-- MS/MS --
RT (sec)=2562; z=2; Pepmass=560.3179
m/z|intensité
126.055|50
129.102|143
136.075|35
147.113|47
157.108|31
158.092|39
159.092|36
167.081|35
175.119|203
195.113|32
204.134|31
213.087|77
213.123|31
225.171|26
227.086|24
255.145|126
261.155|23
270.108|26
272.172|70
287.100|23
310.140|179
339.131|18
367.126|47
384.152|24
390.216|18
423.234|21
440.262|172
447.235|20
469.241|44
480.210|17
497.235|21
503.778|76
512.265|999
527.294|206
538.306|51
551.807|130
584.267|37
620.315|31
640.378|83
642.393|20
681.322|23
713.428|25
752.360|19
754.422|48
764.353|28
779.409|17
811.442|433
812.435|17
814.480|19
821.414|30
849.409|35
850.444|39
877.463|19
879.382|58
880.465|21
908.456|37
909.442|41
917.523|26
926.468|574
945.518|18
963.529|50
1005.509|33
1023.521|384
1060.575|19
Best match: RLATTVATMR [90%]
Mods: none | Elemental formula: C46H86N16O14S | Backbone bonds with an ion: 7 of 9 | Organism: Homo sapiens | Order taken from the database: T4-V6
Explained peaks: 157.108 is y1-H2O, 158.092 is y1-NH3, 175.119 is y1, 551.807 is p-NH3^2, 642.393 is b6, 713.428 is b7, 779.409 is y7, 814.480 is b8, 850.444 is y8, 917.523 is a9, 945.518 is b9, 963.529 is y9

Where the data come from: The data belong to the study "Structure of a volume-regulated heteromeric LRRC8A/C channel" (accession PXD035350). Organisms in this study: Homo sapiens and Mus musculus. The peptides come from proteins digested with trypsin. Tandem mass spectra were obtained on Orbitrap Exploris 480.